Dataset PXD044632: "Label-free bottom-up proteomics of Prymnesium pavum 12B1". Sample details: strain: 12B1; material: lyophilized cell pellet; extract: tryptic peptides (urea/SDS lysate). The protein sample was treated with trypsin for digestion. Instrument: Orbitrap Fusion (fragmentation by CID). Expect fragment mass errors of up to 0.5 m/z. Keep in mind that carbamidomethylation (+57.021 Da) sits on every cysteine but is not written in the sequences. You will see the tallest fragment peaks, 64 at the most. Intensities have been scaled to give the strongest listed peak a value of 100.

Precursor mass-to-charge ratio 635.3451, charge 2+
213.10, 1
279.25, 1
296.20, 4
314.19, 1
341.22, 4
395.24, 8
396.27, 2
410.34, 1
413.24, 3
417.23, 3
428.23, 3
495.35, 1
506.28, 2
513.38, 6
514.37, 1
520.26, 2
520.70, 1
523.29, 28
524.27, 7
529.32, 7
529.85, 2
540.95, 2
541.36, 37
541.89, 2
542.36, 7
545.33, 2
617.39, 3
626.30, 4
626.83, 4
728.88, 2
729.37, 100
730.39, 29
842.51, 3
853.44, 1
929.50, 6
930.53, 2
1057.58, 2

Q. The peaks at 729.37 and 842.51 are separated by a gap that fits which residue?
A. Delta = 113.14; match: leucine or isoleucine (L/I) (residue mass 113.08).

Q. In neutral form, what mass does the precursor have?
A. Subtract 1.00728 from the m/z and multiply the result by 2: 1268.676 Da.

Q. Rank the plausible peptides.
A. LVQSLPSGAGGQR
Estimated confidence: 99%

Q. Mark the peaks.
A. 729.37: y8; 541.36: b5; 730.39: y8 isotope; 523.29: b5-H2O; 529.32: y11++; 513.38: a5; 929.50: y10; 626.30: precursor-H2O++; 341.22: b3; 842.51: y9; 428.23: b4; 417.23: y4; 930.53: y10 isotope; 853.44: b9

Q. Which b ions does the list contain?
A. b3, b4, b5 and b9.